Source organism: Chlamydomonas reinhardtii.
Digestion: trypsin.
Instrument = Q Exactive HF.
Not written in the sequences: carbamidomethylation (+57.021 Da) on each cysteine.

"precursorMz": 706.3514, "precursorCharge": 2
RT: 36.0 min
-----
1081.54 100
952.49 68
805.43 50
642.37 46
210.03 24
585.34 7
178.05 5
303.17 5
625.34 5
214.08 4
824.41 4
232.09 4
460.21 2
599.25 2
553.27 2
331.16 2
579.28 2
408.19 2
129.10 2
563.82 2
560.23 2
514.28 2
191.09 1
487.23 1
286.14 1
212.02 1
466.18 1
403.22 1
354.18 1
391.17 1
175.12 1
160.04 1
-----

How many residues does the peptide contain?
It contains 13 residues.

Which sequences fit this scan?
SSGVEFYGPNRAK (confident, 99%)

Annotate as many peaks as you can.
[(129.10, "y1-H2O"), (214.08, "b3-H2O"), (232.09, "b3"), (286.14, "GVE internal"), (303.17, "a4"), (331.16, "b4"), (403.22, "y7++"), (460.21, "b5"), (585.34, "y5"), (625.34, "y6-NH3"), (642.37, "y6"), (805.43, "y7"), (952.49, "y8"), (1081.54, "y9")]

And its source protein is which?
Chlorophyll a-b binding protein of LHCII type I, chloroplastic (cabII-1, P14273), residues 31 to 43; the same sequence is also encoded elsewhere (other genes: 4).

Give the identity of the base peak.
The signal at m/z 1081.54 is annotated y9: the last 9 residues (EFYGPNRAK), charge 1+.

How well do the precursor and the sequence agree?
A theoretical m/z of 706.3519 puts the error at -0.7 ppm.